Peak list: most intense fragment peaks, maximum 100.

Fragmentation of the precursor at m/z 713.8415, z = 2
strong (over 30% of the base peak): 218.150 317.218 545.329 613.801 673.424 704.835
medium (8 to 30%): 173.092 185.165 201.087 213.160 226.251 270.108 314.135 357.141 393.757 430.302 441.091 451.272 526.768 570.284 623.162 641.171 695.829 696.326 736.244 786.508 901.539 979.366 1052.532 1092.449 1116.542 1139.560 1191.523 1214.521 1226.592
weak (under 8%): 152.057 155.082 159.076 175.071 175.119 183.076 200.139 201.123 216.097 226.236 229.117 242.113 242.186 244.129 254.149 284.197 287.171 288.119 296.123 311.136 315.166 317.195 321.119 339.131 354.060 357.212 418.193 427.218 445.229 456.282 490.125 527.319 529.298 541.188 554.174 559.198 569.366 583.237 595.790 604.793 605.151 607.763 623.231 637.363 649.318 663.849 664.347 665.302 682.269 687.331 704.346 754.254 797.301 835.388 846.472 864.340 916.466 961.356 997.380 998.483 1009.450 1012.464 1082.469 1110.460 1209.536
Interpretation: EASSC[+47.9847]DLKDLVAK (high)
PTMs: trioxidation on C5
Chemical formula: C57H99N15O25S
Matched intensity: 77%
Bond coverage: 11 of 12
Order not shown by the fragments: A12-K13
Fragment matches: 218.150 is y2; 545.329 is y5; 704.835 is parent-H2O(2+); 613.801 is y11(2+); 673.424 is y6; 317.218 is y3; 623.162 is b6-H2O; 979.366 is b9-H2O; 526.768 is y9(2+); 451.272 is y8(2+); 786.508 is y7; 570.284 is y10(2+); 1052.532 is y9; 641.171 is b6; 185.165 is int. LV-CO; 430.302 is y4; 173.092 is a2; 736.244 is b7-H2O; 1092.449 is b10-H2O; 1191.523 is b11-H2O; 1226.592 is y11; 393.757 is y7(2+); 1139.560 is y10; 270.108 is b3-H2O; 901.539 is y8; 441.091 is int. SSC[+47.9847]D; 357.141 is b4-H2O; 201.087 is b2; 213.160 is int. LV; 200.139 is y2-H2O; 183.076 is b2-H2O; 288.119 is b3; 649.318 is y12(2+); 1209.536 is b11; 201.123 is y2-NH3; 997.380 is b9; 229.117 is int. DL; 357.212 is int. DLK; 456.282 is int. KDLV; 864.340 is b8-H2O; 604.793 is y11-H2O(2+); 159.076 is int. AS; 284.197 is int. LVA; 242.186 is int. LK; 1082.469 is a10; 527.319 is y5-H2O; 754.254 is b7; 354.060 is int. SC[+47.9847]D; 1110.460 is b10; 175.071 is int. SS; 244.129 is int. KD

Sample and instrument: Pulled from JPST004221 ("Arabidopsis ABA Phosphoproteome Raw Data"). Sample species: Arabidopsis thaliana. Experimental condition: strain: Col-0; genotype: wild type; material: root; treatment: abscisic acid (ABA); dose: 50 µM; time: 0 min; extract: phosphopeptide enrichment (HAMMOC). The proteins underwent trypsin digestion. For these measurements the instrument was Q Exactive and fragmentation was done by HCD.